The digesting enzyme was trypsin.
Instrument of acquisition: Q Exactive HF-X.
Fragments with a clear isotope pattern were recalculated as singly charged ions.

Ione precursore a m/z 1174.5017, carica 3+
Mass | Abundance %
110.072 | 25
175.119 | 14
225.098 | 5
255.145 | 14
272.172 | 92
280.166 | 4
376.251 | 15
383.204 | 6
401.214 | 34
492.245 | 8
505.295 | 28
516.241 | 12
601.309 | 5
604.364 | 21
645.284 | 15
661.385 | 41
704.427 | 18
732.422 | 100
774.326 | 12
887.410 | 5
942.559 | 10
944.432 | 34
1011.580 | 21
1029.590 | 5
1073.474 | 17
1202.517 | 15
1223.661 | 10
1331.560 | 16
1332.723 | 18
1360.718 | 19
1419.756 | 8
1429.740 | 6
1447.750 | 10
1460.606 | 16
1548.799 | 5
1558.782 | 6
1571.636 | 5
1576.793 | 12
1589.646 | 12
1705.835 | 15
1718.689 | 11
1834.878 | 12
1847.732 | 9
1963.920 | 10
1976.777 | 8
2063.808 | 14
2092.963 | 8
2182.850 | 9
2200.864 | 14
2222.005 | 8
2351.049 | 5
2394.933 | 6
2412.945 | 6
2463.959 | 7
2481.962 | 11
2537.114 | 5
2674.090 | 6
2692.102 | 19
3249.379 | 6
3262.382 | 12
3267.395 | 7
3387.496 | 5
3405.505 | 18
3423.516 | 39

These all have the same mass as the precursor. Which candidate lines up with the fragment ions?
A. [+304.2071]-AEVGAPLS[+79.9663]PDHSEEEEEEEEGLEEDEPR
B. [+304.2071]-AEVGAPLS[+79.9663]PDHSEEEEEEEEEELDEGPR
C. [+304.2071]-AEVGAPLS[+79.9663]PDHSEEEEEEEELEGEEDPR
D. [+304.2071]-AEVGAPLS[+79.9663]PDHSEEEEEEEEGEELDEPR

A
Compare the matched b and y ions: 25 for A, 20 for B, 22 for C and 23 for D.

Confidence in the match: firm, 99%
Annotation:
110.072  Imm-H
175.119  y1
225.098  int HS
255.145  y2-NH3
272.172  y2
376.251  b1
383.204  y3-H2O
401.214  y3
505.295  b2
516.241  y4
604.364  b3
645.284  y5
661.385  b4
704.427  a5
732.422  b5
774.326  y6
887.410  y7
942.559  b7
944.432  y8
1011.580  b8-H3PO4
1073.474  y9
1202.517  y10
1223.661  b10-H3PO4
1331.560  y11
1360.718  b11-H3PO4
1447.750  b12-H3PO4
1460.606  y12
1571.636  y13-H2O
1576.793  b13-H3PO4
1589.646  y13
1705.835  b14-H3PO4
1718.689  y14
1834.878  b15-H3PO4
1847.732  y15
1963.920  b16-H3PO4
1976.777  y16
2063.808  y17
2092.963  b17-H3PO4
2182.850  y18-H2O
2200.864  y18
2222.005  b18-H3PO4
2351.049  b19-H3PO4
2394.933  y20-H2O
2412.945  y20
2481.962  y21-H3PO4
2537.114  b21-H3PO4
2692.102  y23-H3PO4
3249.379  b27-H3PO4